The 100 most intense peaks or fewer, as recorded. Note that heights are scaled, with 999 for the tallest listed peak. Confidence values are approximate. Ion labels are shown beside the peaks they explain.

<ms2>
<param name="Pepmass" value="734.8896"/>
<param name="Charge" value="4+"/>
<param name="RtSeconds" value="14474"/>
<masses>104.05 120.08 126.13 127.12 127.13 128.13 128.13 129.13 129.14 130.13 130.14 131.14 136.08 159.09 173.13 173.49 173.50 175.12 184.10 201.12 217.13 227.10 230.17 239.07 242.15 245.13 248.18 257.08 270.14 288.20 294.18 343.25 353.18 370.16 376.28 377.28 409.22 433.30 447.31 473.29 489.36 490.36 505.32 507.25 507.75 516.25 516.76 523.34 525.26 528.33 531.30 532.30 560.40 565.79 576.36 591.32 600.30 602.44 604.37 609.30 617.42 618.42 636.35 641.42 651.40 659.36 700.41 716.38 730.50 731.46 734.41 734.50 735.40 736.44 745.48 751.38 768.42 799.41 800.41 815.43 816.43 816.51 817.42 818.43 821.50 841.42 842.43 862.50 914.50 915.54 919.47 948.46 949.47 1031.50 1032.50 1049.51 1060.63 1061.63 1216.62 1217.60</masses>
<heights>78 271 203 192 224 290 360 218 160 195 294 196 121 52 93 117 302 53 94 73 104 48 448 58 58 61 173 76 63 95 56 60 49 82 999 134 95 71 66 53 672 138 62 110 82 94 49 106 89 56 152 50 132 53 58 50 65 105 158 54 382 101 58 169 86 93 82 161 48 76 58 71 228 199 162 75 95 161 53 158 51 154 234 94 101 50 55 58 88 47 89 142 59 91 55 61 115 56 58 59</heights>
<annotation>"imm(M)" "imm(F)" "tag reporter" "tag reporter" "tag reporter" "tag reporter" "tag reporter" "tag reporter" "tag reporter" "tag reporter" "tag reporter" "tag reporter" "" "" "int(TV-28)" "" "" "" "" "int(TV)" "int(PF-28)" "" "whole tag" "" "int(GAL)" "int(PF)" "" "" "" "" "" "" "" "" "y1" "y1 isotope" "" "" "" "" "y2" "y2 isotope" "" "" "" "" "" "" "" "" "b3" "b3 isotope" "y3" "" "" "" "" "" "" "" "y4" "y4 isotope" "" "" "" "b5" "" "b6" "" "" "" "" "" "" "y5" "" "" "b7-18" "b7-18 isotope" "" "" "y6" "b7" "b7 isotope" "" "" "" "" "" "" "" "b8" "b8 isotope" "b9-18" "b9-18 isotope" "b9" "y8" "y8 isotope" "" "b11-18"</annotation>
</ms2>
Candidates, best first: {"(tmt)-VSN(deam)GAGTMTVSLVADENPFAQGALK(tmt)": "98%"}
Modified residues: a TMT 6/10/11-plex tag on the N-terminus, deamidation on N3 and a TMT 6/10/11-plex tag on K25
Monoisotopic mass: 2935.5367 Da
Precursor error: -2.5 ppm
Observed mass: 2935.529 Da
Order taken from the database: V1-N3, G4-A5, V10-N17, P18-F19

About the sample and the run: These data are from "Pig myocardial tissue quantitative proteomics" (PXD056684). The biological material was derived from Sus scrofa domesticus. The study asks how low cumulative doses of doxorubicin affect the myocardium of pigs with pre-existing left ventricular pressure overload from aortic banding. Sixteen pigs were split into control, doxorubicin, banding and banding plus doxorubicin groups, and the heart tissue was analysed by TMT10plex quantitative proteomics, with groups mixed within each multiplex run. Conditions of this sample: strain: Large White; material: myocardial tissue. Proteins were proteolysed with trypsin. Acquisition: HCD on Orbitrap Fusion.